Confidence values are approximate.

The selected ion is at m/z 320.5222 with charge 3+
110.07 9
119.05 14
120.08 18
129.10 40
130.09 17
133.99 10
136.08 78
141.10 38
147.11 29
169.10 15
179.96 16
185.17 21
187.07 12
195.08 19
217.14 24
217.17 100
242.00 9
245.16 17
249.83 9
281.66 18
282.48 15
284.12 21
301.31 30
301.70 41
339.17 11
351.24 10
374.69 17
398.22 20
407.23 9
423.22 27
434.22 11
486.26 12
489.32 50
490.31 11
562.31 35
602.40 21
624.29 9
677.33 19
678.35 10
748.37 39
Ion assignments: 147.11 is y1+ +K, 489.32 is y4+ +VRS, 245.16 is y4++, 602.40 is y5+ +I, 301.70 is y5++, 351.24 is y6++ +V, 407.23 is b7++, 129.10 is y1-H2O+, 130.09 is y1-NH3+, 398.22 is b7-H2O++
Top candidate: EEVIVRSK
Conf.: almost certain, 98%
Modifications: none
Calculated mass: 958.5447 Da
Bonds covered: 4 of 7
Organism: Mus musculus

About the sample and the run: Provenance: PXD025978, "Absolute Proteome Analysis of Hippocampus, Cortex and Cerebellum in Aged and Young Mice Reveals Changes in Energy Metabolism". The sample was sourced from Mus musculus. Experimental condition: strain: C57BL/10J; extract: SDS lysate, MED FASP LysC and trypsin digest. Enzyme used for proteolysis: trypsin. Data were collected with HCD fragmentation on Q Exactive HF.